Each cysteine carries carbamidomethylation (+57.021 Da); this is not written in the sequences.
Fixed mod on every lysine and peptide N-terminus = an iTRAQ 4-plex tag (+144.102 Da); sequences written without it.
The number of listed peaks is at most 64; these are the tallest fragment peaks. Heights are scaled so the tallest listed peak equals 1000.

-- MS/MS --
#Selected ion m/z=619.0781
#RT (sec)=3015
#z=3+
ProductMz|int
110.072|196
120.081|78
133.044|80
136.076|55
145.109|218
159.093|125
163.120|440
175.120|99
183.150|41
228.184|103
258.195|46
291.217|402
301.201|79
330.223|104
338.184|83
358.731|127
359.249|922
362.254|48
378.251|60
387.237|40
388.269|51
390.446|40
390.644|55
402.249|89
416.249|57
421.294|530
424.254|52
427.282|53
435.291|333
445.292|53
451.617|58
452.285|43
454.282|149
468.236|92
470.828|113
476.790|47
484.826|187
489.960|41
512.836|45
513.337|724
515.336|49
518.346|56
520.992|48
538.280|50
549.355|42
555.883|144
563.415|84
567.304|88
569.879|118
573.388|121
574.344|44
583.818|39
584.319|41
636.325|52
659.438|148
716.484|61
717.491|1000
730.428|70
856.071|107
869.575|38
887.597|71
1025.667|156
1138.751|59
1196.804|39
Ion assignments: {"145.109": "tag ion", "258.195": "b1", "291.217": "y1", "330.223": "b3^2", "359.249": "y4^2", "387.237": "b2", "402.249": "internal EK", "427.282": "internal PGK", "435.291": "b5^2", "484.826": "b6^2", "513.337": "b7^2", "563.415": "y2", "569.879": "b8^2", "659.438": "b3", "717.491": "y4", "869.575": "b5", "887.597": "y6", "1025.667": "b7", "1138.751": "b8", "1196.804": "y9"}
Leading candidate: LEKPIVGIPGKK, 99%
PTMs: only the fixed ones; Monoisotopic mass: 1854.2154 Da; Precursor error: -1.6 ppm; Bond coverage: 9 of 11; Source protein: Copine-8 (CPNE8, Q86YQ8); Position in protein: 131-142; Observed mass: 1854.212 Da; Order not fixed by the main ion series: P4-I5, P9-G10

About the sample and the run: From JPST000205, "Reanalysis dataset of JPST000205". Organism: Homo sapiens. Sample details: strain: HCT116; material: cells; health: colorectal cancer; itraq mix: metastatic clone (116, 117) vs non-metastatic parent clone (114, 115). Digestion was done with trypsin. MS instrument: LTQ Orbitrap Velos.